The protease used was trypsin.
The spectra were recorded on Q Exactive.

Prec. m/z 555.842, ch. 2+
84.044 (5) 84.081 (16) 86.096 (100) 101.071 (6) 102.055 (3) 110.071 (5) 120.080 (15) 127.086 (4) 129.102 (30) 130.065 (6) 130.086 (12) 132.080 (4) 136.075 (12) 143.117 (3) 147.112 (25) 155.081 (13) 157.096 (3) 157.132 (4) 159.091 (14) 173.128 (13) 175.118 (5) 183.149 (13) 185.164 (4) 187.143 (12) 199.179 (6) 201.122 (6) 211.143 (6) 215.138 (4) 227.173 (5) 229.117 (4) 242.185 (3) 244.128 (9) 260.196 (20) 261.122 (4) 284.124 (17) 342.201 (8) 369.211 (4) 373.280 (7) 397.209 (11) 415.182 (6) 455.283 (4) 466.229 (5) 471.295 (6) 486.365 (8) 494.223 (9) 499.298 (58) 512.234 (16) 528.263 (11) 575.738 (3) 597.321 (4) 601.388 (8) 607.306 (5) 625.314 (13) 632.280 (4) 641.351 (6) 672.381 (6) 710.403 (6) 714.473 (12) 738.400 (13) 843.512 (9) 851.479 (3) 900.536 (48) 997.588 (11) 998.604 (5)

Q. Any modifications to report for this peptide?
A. The answer is no.

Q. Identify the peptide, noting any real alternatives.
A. LPGEIDLILK
Reliability: 99%
Lower-ranked matches: -

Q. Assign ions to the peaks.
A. E-H2O immonium = 84.04, K-NH3 immonium = 84.08, L/I immonium = 86.10, E immonium = 102.06, PG-CO internal = 127.09, y1-H2O = 129.10, y1-NH3 = 130.09, y1 = 147.11, PG internal = 155.08, a2 = 183.15, LI-CO internal = 199.18, ID-CO internal = 201.12, b2 = 211.14, LI internal = 227.17, ID internal = 229.12, y2-H2O = 242.19, y2 = 260.20, PGE internal = 284.12, IDL internal = 342.20, a4 = 369.21, y3 = 373.28, b4 = 397.21, GEID internal = 415.18, IDLI internal = 455.28, y4 = 486.37, y9++ = 499.30, PGEID internal = 512.23, a6 = 597.32, y5 = 601.39, b6-H2O = 607.31, b6 = 625.31, a7 = 710.40, y6 = 714.47, b7 = 738.40, y7 = 843.51, b8 = 851.48, y8 = 900.54, y9 = 997.59

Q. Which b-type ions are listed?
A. b2, b4, b6, b7 and b8.